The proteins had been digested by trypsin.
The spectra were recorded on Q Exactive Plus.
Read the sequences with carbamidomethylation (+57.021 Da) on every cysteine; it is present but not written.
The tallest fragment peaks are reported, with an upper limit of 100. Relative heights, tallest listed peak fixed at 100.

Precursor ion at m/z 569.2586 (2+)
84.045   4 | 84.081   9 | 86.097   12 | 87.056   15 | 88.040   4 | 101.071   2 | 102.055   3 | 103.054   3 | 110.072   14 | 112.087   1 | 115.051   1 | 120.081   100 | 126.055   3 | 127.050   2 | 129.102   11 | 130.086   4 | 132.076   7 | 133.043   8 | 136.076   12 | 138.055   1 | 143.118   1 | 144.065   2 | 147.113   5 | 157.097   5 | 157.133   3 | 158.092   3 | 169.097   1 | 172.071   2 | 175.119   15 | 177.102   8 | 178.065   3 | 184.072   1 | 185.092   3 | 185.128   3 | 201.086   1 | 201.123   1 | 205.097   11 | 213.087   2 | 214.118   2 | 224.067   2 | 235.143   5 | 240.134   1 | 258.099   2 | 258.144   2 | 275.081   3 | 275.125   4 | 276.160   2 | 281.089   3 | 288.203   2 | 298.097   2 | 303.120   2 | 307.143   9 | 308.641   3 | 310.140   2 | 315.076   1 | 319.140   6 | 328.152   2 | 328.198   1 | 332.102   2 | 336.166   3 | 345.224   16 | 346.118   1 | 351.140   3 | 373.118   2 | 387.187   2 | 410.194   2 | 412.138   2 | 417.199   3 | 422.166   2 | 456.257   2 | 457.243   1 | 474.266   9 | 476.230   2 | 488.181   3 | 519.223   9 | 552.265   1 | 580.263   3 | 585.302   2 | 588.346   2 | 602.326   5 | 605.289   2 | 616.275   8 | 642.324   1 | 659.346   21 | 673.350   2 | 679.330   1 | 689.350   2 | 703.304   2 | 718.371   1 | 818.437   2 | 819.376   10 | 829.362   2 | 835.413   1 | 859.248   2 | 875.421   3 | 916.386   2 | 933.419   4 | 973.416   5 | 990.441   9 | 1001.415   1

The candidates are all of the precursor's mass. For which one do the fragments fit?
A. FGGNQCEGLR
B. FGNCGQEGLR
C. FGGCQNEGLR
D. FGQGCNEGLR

B, peptide FGNCGQEGLR. Count of matched b and y ions: 7 for A, 12 for B, 7 for C and 7 for D.

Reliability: very high, 99%
Matched peaks: {"Imm-E-H2O": 84.045, "Imm-L/I": 86.097, "Imm-N": 87.056, "Imm-Q": 101.071, "Imm-E": 102.055, "Imm-R-NH3": 112.087, "Imm-F": 120.081, "Imm-C(cam)": 133.043, "y1-NH3": 158.092, "internal-GN": 172.071, "y1": 175.119, "a2": 177.102, "b2": 205.097, "internal-NC": 275.081, "y2": 288.203, "b3": 319.140, "y3-NH3": 328.198, "internal-GNC": 332.102, "y3": 345.224, "internal-CGQ": 346.118, "y7^2": 410.194, "y4-H2O": 456.257, "y4-NH3": 457.243, "y4": 474.266, "y5-NH3": 585.302, "y5": 602.326, "y6-NH3": 642.324, "y6": 659.346, "y7": 819.376, "y8-NH3": 916.386, "y8": 933.419, "y9-NH3": 973.416, "y9": 990.441}